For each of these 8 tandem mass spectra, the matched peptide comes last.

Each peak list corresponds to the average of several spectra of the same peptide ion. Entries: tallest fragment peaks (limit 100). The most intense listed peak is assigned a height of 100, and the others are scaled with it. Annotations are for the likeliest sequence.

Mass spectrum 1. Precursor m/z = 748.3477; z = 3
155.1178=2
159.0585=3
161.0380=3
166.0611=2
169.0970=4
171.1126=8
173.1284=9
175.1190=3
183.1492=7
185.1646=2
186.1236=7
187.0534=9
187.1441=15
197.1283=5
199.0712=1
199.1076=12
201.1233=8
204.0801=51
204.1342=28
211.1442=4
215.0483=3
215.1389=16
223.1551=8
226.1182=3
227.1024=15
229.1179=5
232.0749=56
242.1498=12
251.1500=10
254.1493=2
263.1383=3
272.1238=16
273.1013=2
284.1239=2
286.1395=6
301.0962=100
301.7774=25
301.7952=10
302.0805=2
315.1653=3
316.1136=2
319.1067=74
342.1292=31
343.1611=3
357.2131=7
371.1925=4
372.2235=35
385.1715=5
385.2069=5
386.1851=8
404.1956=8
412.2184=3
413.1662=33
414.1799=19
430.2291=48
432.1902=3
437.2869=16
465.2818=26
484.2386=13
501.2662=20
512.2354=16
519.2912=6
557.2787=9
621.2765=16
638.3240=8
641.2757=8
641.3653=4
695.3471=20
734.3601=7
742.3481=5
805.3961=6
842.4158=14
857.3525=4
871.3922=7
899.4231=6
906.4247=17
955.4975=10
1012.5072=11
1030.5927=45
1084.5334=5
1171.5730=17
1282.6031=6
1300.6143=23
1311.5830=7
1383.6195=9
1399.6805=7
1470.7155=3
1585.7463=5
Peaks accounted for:
y2 +GK: 204.1342
y4 +PE: 430.2291
y5 +A: 501.2662
y6 +H: 638.3240
y7 +G: 695.3471
y8 +F: 842.4158
y9 +L: 955.4975
y10 +E: 1084.5334
y11 +S: 1171.5730
y12 +E: 1300.6143
y13 +V: 1399.6805
y14 +A: 1470.7155
y15 +D: 1585.7463
y17^2 +PE: 906.4247
b2 +C[+57.0215]A: 232.0749
b3 +S: 319.1067
b4 +I: 432.1902
y2-18: 186.1236
y3-18: 315.1653
y4-18: 412.2184
y5-17: 484.2386
y12-18: 1282.6031
b3-18: 301.0962
b4-18: 414.1799
b13-18: 1383.6195
a2: 204.0801
a4: 404.1956
p-18^3: 742.3481
AP internal: 169.0970
AV internal: 171.1126
SI-28 internal: 173.1284
IP-28 internal: 183.1492
PE-28 internal: 199.1076
SI internal: 201.1233
IP internal: 211.1442
PE internal: 227.1024
VE internal: 229.1179
PEG internal: 284.1239
DAV internal: 286.1395
EDA internal: 316.1136
PED internal: 342.1292
PEDA internal: 413.1662
PEDAV internal: 512.2354
PEDAVE internal: 641.2757
Candidate sequences:
  C[+57.0215]ASIPEDAVESELFGHAPEGK: near certain
Modifications: carbamidomethylation on C1

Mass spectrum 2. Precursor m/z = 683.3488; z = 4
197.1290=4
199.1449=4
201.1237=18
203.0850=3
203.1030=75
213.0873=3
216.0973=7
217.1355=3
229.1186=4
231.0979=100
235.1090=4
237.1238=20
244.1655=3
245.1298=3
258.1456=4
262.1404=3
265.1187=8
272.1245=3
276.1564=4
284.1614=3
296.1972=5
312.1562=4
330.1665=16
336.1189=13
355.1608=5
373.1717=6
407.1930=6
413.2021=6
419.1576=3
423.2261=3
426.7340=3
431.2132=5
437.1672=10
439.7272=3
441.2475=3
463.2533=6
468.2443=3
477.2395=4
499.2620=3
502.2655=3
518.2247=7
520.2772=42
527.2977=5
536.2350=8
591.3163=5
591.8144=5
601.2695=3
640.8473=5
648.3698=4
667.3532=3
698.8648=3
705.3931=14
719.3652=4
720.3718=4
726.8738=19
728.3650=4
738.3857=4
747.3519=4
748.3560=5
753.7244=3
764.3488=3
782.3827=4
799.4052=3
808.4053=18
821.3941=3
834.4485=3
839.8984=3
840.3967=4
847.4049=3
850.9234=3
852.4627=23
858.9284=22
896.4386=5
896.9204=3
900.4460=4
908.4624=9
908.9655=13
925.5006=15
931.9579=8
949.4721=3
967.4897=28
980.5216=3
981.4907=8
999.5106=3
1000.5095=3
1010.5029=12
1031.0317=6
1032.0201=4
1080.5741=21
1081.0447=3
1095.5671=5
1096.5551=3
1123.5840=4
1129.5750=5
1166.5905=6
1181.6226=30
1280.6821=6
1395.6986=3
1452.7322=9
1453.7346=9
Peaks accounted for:
y2 +DK: 262.1404
y13^2: 782.3827
y14^2 +D: 839.8984
y15^2 +L: 896.4386
y16^2 +A: 931.9579
y17^2 +V: 981.4907
y18^2 +V: 1031.0317
a3: 244.1655
y14^2+i: 840.3967
Candidate sequences:
  AVTN[+0.9840]SPVVVALDYHNRDDALAFVDK: very likely
Modifications: deamidation on N4

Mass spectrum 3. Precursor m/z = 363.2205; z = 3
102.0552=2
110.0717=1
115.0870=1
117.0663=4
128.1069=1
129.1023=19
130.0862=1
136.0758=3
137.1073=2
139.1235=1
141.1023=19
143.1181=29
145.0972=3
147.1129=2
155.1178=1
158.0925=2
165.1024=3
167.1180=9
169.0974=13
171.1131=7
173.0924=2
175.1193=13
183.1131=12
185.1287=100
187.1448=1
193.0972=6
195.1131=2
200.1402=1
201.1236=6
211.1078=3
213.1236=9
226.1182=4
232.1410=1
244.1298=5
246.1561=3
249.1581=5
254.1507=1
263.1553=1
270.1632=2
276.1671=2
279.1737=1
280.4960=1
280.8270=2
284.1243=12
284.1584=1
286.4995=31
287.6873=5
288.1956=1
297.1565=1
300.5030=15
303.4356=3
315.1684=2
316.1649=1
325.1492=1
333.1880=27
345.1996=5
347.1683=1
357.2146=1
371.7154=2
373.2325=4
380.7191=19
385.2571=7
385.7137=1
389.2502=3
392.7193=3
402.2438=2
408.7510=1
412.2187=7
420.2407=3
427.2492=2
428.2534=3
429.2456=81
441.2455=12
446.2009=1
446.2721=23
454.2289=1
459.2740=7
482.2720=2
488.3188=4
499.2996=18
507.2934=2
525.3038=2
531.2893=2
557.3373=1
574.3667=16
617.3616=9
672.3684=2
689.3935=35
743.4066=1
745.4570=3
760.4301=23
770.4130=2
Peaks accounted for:
y1 +R: 175.1193
y2 +T: 276.1671
y3 +I: 389.2502
y4 +V: 488.3188
y5 +E: 617.3616
y6 +K: 745.4570
y6^2: 373.2325
y7^2 +A: 408.7510
y8^2 +T: 459.2740
b2 +AV: 171.1131
y1-17: 158.0925
b3-18: 254.1507
a2: 143.1181
p-18^3: 357.2146
imm. E: 102.0552
Candidate sequences:
  AVTAKEVITR: very likely
Modifications: none

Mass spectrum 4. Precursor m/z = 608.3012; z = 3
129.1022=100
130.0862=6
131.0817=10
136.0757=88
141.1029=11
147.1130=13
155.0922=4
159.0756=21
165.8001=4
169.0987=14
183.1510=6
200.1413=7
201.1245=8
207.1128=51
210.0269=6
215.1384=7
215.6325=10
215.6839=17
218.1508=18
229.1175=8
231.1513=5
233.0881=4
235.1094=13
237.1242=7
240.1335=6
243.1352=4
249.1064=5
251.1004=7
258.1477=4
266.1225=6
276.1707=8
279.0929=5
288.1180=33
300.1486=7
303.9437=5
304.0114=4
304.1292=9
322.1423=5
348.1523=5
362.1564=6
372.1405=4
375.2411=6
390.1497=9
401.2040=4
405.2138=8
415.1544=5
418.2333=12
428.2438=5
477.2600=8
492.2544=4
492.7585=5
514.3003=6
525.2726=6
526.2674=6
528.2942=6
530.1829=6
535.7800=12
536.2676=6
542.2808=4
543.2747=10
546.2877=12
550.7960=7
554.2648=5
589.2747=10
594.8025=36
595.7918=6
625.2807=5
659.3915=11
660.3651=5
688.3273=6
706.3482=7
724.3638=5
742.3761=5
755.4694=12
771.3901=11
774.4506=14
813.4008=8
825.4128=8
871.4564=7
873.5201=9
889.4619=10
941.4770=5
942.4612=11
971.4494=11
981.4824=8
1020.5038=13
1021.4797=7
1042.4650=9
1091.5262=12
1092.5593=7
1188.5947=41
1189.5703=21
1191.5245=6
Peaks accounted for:
y1 +K: 147.1130
y2 +A: 218.1508
y4 +AE: 418.2333
y7 +DLK: 774.4506
y8 +D: 889.4619
y9 +M: 1020.5038
y10 +A: 1091.5262
y10^2: 546.2877
y11 +P: 1188.5947
y11^2: 594.8025
b2 +AY: 235.1094
b3 +S: 322.1423
y1-18: 129.1022
y1-17: 130.0862
y2-18: 200.1413
y2-17: 201.1245
y4-17: 401.2040
y8-18: 871.4564
y14-18^2: 742.3761
b3-18: 304.1292
a2: 207.1128
SAE internal: 288.1180
imm. Y: 136.0757
Candidate sequences:
  AYSAELPAMDDLKAEAK: near certain
Modifications: none

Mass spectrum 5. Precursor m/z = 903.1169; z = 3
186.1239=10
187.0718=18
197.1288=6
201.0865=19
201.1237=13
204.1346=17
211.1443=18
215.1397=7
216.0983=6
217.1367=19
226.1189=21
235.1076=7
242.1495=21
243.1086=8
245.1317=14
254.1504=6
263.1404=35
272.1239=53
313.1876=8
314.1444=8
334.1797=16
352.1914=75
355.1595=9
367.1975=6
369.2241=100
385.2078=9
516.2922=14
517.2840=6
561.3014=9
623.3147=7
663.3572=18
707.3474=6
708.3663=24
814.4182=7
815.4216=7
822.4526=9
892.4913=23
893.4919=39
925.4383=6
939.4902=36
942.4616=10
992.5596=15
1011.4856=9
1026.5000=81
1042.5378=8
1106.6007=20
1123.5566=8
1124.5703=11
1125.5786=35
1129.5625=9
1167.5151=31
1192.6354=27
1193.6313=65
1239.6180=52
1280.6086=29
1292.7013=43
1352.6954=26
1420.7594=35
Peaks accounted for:
y3 +PPR: 369.2241
y4 +F: 516.2922
y5 +F: 663.3572
y7 +FE: 939.4902
y8 +S: 1026.5000
y9 +V: 1125.5786
y10 +N: 1239.6180
y11 +I: 1352.6954
b2 +DA: 187.0718
b8: 814.4182
b10 +EV: 1042.5378
y3-17: 352.1914
b9-18: 925.4383
QGQ internal: 314.1444
VSF internal: 334.1797
Candidate sequences:
  DALN[+0.9840]QSLAEVQGQINVSFEFFPPR: very likely
Modifications: deamidation on N4

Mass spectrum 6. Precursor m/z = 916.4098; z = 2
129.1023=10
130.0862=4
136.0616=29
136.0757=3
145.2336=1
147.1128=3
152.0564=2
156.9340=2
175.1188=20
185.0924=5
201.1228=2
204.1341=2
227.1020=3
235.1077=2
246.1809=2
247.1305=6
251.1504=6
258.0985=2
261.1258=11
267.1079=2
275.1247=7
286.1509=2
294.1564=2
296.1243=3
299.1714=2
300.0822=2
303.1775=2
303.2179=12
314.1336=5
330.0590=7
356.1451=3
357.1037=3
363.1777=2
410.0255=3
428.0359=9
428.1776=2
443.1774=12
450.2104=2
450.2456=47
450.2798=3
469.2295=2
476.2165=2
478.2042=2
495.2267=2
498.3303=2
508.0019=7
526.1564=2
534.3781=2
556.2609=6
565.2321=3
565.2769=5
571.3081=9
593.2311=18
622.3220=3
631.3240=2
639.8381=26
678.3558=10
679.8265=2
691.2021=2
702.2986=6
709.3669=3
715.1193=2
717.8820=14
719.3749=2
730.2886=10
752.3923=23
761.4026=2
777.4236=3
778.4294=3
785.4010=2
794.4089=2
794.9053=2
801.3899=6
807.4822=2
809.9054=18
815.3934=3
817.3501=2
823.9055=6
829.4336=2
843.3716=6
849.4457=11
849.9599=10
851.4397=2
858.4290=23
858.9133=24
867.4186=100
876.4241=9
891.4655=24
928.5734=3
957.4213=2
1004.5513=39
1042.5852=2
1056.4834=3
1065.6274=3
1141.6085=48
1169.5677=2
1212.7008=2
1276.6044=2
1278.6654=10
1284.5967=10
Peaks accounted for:
y1 +R: 175.1188
y2 +Q: 303.1775
y3 +F: 450.2456
y4 +D: 565.2769
y5 +L: 678.3558
y6 +V: 777.4236
y7 +N: 891.4655
y8 +L: 1004.5513
y9 +H: 1141.6085
y9^2: 571.3081
y10 +H: 1278.6654
y10^2: 639.8381
y12^2 +GV: 717.8820
b6: 691.2021
y2-17: 286.1509
y10-17^2: 631.3240
y12-17^2: 709.3669
y13-98^2: 752.3923
y14-98^2: 809.9054
b3-98: 300.0822
b4-98: 357.1037
b6-98: 593.2311
b7-98: 730.2886
b8-98: 843.3716
b9-98: 957.4213
b10-98: 1056.4834
b11-98: 1169.5677
b12-98: 1284.5967
p-98^2: 867.4186
HH-28 internal: 247.1305
HL internal: 251.1504
HH internal: 275.1247
GVH internal: 294.1564
Candidate sequences:
  DDS[+79.9663]GVHHLNVLDFQR: near certain
Modifications: phosphorylation on S3

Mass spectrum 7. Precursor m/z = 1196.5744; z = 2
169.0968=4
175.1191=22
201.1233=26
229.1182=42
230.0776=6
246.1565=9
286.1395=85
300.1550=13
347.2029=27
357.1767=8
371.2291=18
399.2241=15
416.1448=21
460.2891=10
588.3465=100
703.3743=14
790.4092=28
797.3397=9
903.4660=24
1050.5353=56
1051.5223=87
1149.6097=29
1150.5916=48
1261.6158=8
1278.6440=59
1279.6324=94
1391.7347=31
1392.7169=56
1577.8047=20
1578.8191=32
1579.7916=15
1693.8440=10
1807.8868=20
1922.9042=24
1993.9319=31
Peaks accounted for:
y1 +R: 175.1191
y2 +A: 246.1565
y3 +T: 347.2029
y4 +L: 460.2891
y6 +GA: 588.3465
y7 +N[+0.9840]: 703.3743
y8 +S: 790.4092
y10 +FN: 1051.5223
y11 +V: 1150.5916
y12 +E: 1279.6324
y13 +I: 1392.7169
y14 +W: 1578.8191
y15 +D: 1693.8440
y16 +N: 1807.8868
y17 +D: 1922.9042
y18 +A: 1993.9319
b2 +DL: 229.1182
b3 +G: 286.1395
b4 +I: 399.2241
y12-18: 1261.6158
b8-17: 797.3397
a2: 201.1233
a4: 371.2291
DN internal: 230.0776
IAD internal: 300.1550
GIAD internal: 357.1767
ADND internal: 416.1448
Candidate sequences:
  DLGIADNDWIEVFNSN[+0.9840]GALTAR: near certain
Modifications: deamidation on N16

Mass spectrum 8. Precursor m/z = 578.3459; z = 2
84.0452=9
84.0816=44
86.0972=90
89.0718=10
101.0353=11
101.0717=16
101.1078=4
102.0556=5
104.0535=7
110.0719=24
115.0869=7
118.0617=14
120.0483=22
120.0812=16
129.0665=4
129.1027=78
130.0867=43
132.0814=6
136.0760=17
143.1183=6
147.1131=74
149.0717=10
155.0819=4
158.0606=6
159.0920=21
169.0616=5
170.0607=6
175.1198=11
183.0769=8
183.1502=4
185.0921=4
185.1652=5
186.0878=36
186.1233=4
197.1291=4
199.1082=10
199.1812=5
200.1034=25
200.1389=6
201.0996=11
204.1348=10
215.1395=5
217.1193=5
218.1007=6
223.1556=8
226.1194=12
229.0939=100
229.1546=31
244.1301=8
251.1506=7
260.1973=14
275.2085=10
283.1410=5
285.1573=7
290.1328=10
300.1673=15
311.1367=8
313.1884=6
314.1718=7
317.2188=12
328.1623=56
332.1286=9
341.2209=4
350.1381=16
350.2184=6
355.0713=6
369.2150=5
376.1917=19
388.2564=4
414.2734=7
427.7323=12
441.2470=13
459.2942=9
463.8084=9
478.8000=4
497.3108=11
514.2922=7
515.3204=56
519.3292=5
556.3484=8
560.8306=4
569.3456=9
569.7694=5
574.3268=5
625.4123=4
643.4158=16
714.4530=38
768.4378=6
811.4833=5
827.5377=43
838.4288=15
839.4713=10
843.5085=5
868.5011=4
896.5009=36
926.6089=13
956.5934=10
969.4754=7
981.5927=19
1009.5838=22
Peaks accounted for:
y1 +K: 147.1131
y2 +L: 260.1973
y3 +G: 317.2188
y4 +A: 388.2564
y5 +A: 459.2942
y6 +D: 574.3268
y8 +LR: 843.5085
y9 +L: 956.5934
y9^2: 478.8000
b2 +AQ: 200.1034
b3 +L: 313.1884
b7: 768.4378
b8 +A: 839.4713
b9 +G: 896.5009
b10 +L: 1009.5838
y1-18: 129.1027
y1-17: 130.0867
b2-17: 183.0769
a8: 811.4833
a9: 868.5011
a10: 981.5927
p-18^2: 569.3456
imm. Q-17: 84.0452
imm. K-17: 84.0816
imm. L/I: 86.0972
imm. Q: 101.0717
imm. K: 101.1078
Candidate sequences:
  AQLLRDAAGLK: near certain
Modifications: none

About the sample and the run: The analysed material came from Escherichia coli. The method of fragmentation was HCD.